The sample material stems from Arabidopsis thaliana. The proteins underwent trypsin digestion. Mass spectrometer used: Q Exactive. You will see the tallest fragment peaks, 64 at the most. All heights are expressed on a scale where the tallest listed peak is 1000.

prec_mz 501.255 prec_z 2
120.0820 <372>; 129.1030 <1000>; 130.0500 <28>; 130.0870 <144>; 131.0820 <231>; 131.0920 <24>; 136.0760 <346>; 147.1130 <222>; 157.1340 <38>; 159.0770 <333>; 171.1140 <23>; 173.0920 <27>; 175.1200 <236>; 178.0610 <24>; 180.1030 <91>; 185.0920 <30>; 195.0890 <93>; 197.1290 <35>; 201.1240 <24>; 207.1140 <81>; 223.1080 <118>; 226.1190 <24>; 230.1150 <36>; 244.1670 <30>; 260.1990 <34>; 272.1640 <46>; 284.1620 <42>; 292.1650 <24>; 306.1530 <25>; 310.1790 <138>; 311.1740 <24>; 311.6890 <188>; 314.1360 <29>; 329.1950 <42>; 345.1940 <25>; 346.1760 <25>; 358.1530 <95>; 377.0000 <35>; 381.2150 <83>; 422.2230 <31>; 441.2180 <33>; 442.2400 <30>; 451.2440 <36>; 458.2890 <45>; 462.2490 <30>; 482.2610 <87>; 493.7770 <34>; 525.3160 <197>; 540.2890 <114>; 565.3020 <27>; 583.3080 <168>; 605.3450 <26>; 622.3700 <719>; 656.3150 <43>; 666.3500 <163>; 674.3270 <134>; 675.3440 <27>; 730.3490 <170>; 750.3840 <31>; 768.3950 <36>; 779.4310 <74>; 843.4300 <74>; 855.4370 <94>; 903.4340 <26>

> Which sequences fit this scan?
SALM[+15.9949]TTAYK, high, 99%

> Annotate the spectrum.
147.11 [y1] | 310.18 [y2] | 381.22 [y3] | 482.26 [y4] | 583.31 [y5] | 730.35 [y6] | 843.43 [y7] | 422.22 [y7^2] | 159.08 [b2] | 272.16 [b3] | 129.10 [y1-H2O] | 130.09 [y1-NH3] | 292.17 [y2-H2O] | 565.30 [y5-H2O] | 666.35 [y6-CH4SO] | 779.43 [y7-CH4SO] | 674.33 [b7-H2O] | 131.08 [a2] | 244.17 [a3] | 136.08 [immonium Y] | 131.09 [y1-NH3 iso1]

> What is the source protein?
Subtilisin-like protease SBT1.7 (SBT1.7, O65351), residues 569 to 577 (not unique: other genes encoding it, 4).